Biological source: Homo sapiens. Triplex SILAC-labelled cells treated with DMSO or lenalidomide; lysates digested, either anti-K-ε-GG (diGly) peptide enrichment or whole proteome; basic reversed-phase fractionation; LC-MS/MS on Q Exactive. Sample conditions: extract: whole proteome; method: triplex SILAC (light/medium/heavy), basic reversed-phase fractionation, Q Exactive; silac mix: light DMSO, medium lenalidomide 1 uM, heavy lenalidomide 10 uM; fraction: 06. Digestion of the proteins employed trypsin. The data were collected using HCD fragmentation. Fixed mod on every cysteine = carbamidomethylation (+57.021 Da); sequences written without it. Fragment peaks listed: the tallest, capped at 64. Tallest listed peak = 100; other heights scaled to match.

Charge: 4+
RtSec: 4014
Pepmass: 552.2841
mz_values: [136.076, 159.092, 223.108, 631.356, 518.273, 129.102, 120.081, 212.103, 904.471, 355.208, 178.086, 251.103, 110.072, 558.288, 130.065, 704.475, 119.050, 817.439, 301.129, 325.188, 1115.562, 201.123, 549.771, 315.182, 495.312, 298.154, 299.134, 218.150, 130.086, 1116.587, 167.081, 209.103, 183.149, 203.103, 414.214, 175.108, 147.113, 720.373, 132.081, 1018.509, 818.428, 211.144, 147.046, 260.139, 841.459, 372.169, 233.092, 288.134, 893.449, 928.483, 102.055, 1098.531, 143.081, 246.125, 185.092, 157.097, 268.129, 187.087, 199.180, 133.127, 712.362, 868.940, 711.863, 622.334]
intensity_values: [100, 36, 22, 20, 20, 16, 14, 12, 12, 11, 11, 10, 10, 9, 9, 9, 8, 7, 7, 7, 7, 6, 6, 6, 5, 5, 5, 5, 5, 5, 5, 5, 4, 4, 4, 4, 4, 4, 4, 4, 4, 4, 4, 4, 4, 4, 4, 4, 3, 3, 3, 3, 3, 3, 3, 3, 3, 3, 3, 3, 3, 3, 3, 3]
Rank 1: YSTTWKPLNPNSWLYHAK, very strong, 99%
Mods: none
Calculated mass: 2205.1007 Da
Precursor mass error: +3.0 ppm
Protein: DDB1- and CUL4-associated factor 16 (DCAF16, Q9NXF7)
Residues: 62-79
Species: Homo sapiens
Peak identities: 110.072 (imm. H) | 129.102 (y1-H2O) | 130.086 (y1-NH3) | 136.076 (imm. Y) | 147.113 (y1) | 159.092 (imm. W) | 175.108 (internal-TT-CO) | 183.149 (internal-PL-CO) | 185.092 (internal-TT-H2O) | 201.123 (y2-NH3) | 203.103 (internal-TT) | 209.103 (internal-HA) | 211.144 (internal-PL) | 212.103 (internal-NP) | 218.150 (y2) | 223.108 (a2) | 233.092 (b2-H2O) | 251.103 (b2) | 260.139 (internal-TW-CO) | 288.134 (internal-TW) | 299.134 (internal-PNS) | 301.129 (internal-YH) | 315.182 (internal-WK) | 325.188 (internal-PLN) | 355.208 (y3) | 372.169 (internal-YHA) | 414.214 (internal-LYH) | 518.273 (y4) | 549.771 (y9-NH3++) | 558.288 (y9++) | 631.356 (y5) | 711.863 (y12-NH3++) | 712.362 (y12-NH3++ iso1) | 720.373 (y12++) | 817.439 (y6) | 868.940 (y14-NH3++) | 904.471 (y7) | 1018.509 (y8) | 1098.531 (y9-NH3) | 1115.562 (y9)